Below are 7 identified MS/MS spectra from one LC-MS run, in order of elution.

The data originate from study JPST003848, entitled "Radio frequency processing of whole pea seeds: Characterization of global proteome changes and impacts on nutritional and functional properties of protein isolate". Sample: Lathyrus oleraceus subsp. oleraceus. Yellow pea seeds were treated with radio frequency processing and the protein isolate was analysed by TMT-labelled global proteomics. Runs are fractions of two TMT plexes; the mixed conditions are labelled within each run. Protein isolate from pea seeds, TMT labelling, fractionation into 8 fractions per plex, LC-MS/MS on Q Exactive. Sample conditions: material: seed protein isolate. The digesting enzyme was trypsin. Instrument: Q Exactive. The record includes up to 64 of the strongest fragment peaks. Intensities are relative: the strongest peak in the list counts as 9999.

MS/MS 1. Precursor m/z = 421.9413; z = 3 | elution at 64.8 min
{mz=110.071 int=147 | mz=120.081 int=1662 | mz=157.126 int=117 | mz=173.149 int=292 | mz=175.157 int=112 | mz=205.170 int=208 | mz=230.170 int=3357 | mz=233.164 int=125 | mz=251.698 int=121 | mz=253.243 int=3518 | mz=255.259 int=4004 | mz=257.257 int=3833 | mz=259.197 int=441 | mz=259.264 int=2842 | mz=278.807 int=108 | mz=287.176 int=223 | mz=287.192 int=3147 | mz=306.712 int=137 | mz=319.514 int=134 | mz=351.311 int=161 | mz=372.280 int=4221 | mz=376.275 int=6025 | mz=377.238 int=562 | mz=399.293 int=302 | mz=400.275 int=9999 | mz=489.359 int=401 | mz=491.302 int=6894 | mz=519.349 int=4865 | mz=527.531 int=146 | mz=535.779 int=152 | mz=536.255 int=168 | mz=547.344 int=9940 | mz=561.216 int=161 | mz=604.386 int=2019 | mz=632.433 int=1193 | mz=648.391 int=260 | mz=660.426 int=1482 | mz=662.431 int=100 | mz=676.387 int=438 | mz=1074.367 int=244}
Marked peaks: y1 (376.275), y2 (491.302), y3 (604.386), b1 (287.192), b2 (400.275), b3 (547.344), b4 (660.426), a1 (259.197), a2 (372.280), a3 (519.349), a4 (632.433), imm(F) (120.081), cleaved tag (230.170)
ID: (tmt)-GLFIIDK(tmt) (confidence 98%)
Modifications: a TMT 6/10/11-plex tag on the N-terminus and a TMT 6/10/11-plex tag on K7
Calculated mass: 1262.8004 Da

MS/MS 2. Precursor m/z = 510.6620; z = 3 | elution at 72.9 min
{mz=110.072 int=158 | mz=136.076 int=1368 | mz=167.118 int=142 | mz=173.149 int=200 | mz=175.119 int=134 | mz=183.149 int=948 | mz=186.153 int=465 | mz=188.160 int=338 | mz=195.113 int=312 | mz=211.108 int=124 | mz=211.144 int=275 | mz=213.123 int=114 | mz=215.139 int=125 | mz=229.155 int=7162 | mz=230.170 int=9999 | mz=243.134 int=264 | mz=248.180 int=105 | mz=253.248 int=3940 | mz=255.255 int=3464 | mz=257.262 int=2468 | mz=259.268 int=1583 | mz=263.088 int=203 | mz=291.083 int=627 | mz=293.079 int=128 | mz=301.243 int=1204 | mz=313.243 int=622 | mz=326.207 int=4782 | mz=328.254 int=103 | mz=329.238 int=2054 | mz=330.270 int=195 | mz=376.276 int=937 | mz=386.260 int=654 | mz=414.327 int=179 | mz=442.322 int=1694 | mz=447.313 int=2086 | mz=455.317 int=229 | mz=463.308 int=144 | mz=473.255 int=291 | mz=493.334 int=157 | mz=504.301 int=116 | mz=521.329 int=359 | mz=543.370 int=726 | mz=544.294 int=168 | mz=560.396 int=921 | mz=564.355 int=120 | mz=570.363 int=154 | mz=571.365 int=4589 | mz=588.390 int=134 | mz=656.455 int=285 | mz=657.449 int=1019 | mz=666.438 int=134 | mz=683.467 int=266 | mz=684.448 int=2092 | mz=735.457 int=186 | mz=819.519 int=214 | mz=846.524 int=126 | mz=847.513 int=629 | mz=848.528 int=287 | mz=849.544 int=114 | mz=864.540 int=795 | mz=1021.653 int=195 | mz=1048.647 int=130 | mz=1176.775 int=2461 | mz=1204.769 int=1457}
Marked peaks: y2 (229.155), y3 (326.207), y4 (683.467), y5 (846.524), b1 (329.238), b2 (442.322), b3 (571.365), b4 (684.448), b5 (847.513), b6 (1204.769), y2-18 (211.144), b4-18 (666.438), a1 (301.243), a2 (414.327), a3 (543.370), a4 (656.455), a5 (819.519), a6 (1176.775), internal PP-28 (167.118), internal PP (195.113), internal LE-28 (215.139), internal LE (243.134), internal K(tmt)P (455.317), internal YK(tmt)-28 (493.334), internal YK(tmt) (521.329), imm(Y) (136.076), cleaved tag (230.170)
ID: (tmt)-VLELYK(tmt)PPI (confidence 99%)
Modifications: a TMT 6/10/11-plex tag on the N-terminus and a TMT 6/10/11-plex tag on K6
Calculated mass: 1528.9634 Da

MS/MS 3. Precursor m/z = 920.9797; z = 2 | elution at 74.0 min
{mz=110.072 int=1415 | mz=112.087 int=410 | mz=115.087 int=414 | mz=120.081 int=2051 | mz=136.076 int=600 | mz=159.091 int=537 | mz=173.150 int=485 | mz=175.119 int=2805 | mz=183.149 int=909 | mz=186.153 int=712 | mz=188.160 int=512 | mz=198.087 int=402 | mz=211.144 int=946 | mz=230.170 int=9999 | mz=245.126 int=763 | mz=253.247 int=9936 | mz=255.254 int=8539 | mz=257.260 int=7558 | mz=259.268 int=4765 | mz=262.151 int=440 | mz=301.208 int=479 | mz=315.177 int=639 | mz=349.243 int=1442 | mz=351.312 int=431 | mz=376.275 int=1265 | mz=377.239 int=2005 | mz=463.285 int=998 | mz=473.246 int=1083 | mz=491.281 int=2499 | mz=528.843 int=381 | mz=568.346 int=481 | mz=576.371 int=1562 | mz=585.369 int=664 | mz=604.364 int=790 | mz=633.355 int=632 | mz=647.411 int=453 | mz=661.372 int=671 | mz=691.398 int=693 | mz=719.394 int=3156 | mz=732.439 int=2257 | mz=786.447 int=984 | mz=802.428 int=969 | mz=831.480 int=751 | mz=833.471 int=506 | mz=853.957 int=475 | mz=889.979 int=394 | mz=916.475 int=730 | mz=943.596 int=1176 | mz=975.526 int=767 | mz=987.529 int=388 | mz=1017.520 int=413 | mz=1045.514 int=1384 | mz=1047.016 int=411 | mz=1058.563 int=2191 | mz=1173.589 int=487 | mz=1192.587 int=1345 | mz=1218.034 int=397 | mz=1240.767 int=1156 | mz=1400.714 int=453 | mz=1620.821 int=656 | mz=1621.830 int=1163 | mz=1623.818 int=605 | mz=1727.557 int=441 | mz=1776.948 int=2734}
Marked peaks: y1 (175.119), y2 (262.151), y5 (585.369), y6 (732.439), y8 (975.526), b1 (377.239), b2 (491.281), b3 (604.364), b4 (719.394), y2-17 (245.126), y5-17 (568.346), y9-64 (1058.563), y10-64 (1173.589), y12-64 (1400.714), b5-64 (802.428), b6-64 (916.475), b7-64 (1045.514), b8-64 (1192.587), a1 (349.243), a2 (463.285), a3 (576.371), a4 (691.398), imm(R-17) (112.087), imm(F) (120.081), cleaved tag (230.170)
ID: (tmt)-FNIDM(ox)NEFPILSR (confidence 99%)
Modifications: a TMT 6/10/11-plex tag on the N-terminus and oxidation on M5
Calculated mass: 1839.9392 Da

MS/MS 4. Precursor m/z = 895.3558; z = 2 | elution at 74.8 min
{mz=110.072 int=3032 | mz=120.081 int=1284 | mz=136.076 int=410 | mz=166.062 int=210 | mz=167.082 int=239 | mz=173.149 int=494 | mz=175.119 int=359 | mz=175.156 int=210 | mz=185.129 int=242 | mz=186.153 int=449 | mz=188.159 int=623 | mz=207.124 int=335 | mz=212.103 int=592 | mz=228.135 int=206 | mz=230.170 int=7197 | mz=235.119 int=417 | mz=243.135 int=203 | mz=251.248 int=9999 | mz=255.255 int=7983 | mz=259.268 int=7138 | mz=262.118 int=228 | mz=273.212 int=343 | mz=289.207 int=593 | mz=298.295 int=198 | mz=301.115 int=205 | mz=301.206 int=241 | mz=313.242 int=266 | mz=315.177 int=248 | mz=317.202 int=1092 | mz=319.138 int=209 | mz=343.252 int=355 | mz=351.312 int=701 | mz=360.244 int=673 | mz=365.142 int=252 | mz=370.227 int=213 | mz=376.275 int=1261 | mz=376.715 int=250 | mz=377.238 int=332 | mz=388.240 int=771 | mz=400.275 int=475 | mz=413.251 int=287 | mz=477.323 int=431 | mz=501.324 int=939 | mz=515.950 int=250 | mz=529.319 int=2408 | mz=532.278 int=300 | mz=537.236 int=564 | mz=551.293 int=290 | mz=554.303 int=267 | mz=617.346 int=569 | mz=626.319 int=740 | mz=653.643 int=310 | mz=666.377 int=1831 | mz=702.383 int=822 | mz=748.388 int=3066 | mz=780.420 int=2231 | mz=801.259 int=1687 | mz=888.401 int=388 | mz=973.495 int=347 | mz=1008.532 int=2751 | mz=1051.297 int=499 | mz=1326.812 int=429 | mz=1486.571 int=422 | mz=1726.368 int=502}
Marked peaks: y1 (376.275), y2 (477.323), y3 (626.319), y5 (888.401), b1 (317.202), b2 (388.240), b3 (537.236), b5 (801.259), b7 (1051.297), b2-18 (370.227), a1 (289.207), a2 (360.244), cleaved tag (230.170)
ID: [+229.1629]-SAC[+45.9877]C[+45.9877]DTC[+45.9877]LC[+45.9877]TK[+229.1629] (confidence 90%)

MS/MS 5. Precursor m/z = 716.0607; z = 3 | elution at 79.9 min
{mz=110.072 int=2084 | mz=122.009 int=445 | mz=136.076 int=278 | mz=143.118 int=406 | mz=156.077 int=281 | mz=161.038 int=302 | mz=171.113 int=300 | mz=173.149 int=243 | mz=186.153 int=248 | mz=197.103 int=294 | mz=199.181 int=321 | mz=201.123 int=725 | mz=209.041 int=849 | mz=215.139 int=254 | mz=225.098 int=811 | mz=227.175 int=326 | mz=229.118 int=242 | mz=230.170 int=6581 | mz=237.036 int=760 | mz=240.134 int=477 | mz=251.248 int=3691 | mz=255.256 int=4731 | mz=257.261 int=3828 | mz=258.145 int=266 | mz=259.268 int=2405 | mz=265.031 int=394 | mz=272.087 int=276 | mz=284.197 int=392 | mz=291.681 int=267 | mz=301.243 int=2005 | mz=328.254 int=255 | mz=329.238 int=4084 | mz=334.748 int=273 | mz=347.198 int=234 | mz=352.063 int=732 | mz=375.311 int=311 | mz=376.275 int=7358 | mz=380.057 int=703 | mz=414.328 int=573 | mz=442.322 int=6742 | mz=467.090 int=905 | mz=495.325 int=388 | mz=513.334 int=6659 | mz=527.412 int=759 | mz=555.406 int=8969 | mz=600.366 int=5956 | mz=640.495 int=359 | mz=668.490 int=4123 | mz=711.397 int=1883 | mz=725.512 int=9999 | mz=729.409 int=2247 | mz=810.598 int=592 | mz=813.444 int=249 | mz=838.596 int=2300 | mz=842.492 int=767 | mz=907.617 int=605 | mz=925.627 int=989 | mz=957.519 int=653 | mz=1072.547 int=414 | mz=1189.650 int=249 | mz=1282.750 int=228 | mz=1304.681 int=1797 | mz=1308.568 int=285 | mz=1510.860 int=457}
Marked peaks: y1 (376.275), y2 (513.334), y3 (600.366), y4 (729.409), y5 (842.492), y6 (957.519), y7 (1072.547), y9 (1308.568), b1 (329.238), b2 (442.322), b3 (555.406), b4 (668.490), b5 (725.512), b6 (838.596), b7 (925.627), b9 (1189.650), b10 (1304.681), y2-18 (495.325), y3-18^2+ (291.681), y4-18 (711.397), b7-18 (907.617), a1 (301.243), a2 (414.328), a3 (527.412), a4 (640.495), a6 (810.598), internal LG-28 (143.118), internal LG (171.113), internal SH-28 (197.103), internal LL-28 (199.181), internal LS (201.123), internal SC[+45.9877]-28 (209.041), internal SH (225.098), internal LL (227.175), internal DL (229.118), internal SC[+45.9877] (237.036), internal GLS-18 (240.134), internal GLS (258.145), internal C[+45.9877]D (265.031), internal LLG (284.197), internal SC[+45.9877]D (352.063), internal C[+45.9877]DD (380.057), internal SC[+45.9877]DD (467.090), imm(H) (110.072), cleaved tag (230.170)
ID: [+229.1629]-VLLLGLSC[+45.9877]DDLESHK[+229.1629] (confidence 90%)

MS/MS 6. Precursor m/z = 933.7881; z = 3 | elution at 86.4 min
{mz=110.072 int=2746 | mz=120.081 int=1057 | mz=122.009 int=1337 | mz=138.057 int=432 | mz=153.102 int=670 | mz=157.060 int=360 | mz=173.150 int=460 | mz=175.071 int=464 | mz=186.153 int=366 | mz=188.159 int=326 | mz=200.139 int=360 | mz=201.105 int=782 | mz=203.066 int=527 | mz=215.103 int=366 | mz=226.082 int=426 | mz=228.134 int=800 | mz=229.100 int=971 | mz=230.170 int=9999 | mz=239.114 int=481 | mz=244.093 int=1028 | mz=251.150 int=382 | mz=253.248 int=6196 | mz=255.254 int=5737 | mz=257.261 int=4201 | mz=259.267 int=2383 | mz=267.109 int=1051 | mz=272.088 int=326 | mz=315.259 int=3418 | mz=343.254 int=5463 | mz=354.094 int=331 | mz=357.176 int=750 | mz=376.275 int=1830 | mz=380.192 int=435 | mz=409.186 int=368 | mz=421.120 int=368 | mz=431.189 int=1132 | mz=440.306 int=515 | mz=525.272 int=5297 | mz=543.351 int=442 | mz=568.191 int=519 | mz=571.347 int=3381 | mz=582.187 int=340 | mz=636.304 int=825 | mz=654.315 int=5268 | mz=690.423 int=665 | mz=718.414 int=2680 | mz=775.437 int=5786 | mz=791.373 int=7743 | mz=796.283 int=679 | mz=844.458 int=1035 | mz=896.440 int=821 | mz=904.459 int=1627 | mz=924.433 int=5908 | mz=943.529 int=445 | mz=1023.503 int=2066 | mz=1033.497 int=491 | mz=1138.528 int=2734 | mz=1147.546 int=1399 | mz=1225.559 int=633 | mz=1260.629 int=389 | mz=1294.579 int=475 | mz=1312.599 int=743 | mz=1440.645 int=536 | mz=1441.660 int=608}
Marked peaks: y1 (376.275), y2 (525.272), y3 (654.315), y4 (791.373), y5 (904.459), y6 (1033.497), y7 (1147.546), y8 (1260.629), b1 (343.254), b2 (440.306), b3 (571.347), b4 (718.414), b5 (775.437), b6 (924.433), b7 (1023.503), b8 (1138.528), b9 (1225.559), b10 (1312.599), b11 (1440.645), y3-18 (636.304), b10-18 (1294.579), a1 (315.259), a3 (543.351), a4 (690.423), a6 (896.440), internal SS-18 (157.060), internal SS (175.071), internal QV-28 (200.139), internal PM-28 (201.105), internal DS (203.066), internal VD (215.103), internal NE-18 (226.082), internal QV (228.134), internal PM (229.100), internal HE-28 (239.114), internal NE (244.093), internal IH (251.150), internal HE (267.109), internal FGC[+45.9877] (354.094), internal INE (357.176), internal EIH (380.192), internal GC[+45.9877]VD (421.120), internal PMFGC[+45.9877] (582.187), imm(H) (110.072), imm(F) (120.081), cleaved tag (230.170), b11 isotope (1441.660)
ID: [+229.1629]-LPMFGC[+45.9877]VDSSQVINEIHEC[+45.9877]K[+229.1629] (confidence 90%)

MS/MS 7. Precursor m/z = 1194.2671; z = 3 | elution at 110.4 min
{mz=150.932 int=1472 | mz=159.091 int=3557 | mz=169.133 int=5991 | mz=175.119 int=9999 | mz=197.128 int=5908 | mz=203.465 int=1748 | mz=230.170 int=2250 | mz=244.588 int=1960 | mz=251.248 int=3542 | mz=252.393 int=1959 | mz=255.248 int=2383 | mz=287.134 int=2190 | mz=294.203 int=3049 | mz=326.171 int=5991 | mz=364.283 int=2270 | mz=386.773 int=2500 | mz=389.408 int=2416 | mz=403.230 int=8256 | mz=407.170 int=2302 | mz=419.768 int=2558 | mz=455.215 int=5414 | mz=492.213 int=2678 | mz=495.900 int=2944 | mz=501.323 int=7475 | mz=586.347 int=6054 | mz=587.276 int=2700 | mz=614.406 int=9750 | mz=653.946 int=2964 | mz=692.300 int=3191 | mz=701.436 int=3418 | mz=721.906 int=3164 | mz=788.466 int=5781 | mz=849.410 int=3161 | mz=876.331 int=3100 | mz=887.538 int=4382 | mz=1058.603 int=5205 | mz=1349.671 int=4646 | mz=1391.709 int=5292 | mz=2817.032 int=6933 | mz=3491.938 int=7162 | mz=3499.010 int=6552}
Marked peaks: y1 (175.119), y3 (403.230), y7 (849.410), y13 (1349.671), b3 (501.323), b4 (614.406), b5 (701.436), b6 (788.466), b7 (887.538), b9 (1058.603), b12 (1391.709), y2-17 (287.134), internal PV-28 (169.133), internal PV (197.128), internal PVE (326.171), internal PVEE (455.215), imm(W) (159.091), cleaved tag (230.170)
ID: [+229.1629]-TGLISSVGNLC[+45.9877]APVEEWTVGGTALTSLMDVER (confidence 90%)